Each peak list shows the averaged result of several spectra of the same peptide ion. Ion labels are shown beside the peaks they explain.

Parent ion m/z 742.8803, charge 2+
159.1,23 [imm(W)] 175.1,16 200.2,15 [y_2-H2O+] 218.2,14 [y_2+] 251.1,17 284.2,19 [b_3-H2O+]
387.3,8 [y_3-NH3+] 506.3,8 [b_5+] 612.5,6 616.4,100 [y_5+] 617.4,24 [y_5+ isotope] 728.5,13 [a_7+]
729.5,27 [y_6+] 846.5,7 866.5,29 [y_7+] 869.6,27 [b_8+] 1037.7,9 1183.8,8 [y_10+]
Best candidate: AETFGIHIPDWAK (99%)
Mods: none
Molecular formula: C70H101N17O19
Theoretical neutral mass: 1483.7460 Da
Intensity explained: 85%
Backbone bonds with an ion: 6 of 12
Stretches of unproven order: A1-T3, F4-G5, P9-W11, A12-K13

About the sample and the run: The sample analysed here came from Zea mays. Acquired with HCD fragmentation. Fragment tolerance: 0.5 m/z.